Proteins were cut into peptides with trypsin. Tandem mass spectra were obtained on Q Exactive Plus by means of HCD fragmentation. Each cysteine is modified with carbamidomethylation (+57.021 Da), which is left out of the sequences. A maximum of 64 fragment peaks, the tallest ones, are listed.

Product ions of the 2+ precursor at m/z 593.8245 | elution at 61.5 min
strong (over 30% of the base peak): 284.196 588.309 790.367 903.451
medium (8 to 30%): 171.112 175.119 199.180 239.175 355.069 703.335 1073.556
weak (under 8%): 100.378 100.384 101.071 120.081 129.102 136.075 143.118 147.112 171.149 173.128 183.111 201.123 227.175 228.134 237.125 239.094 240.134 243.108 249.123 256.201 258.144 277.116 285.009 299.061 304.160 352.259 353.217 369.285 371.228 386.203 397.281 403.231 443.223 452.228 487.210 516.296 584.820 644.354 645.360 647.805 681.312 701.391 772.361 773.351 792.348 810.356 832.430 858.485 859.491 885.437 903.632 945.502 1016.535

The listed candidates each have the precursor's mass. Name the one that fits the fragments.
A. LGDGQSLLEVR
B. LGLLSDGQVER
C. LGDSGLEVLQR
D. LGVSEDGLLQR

B = LGLLSDGQVER. b and y ion matches: 5 for A, 13 for B, 4 for C and 5 for D.

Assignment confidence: 99%
Fragment matches:
y1	175.12
y2	304.16
y3	403.23
y5	588.31
y6	703.34
y7	790.37
y8	903.45
y8²⁺	452.23
y9	1016.54
y10	1073.56
b2	171.11
b3	284.20
b4	397.28
y3-NH3	386.20
y7-H2O	772.36
y8-H2O	885.44
y8-H2O²⁺	443.22
a2	143.12
a3	256.20
a4	369.29
precursor-H2O²⁺	584.82
internal LS-CO	173.13
internal LS-H2O	183.11
internal LL-CO	199.18
internal LS	201.12
internal LL	227.18
internal QV	228.13
internal GLLS	371.23
Imm-Q	101.07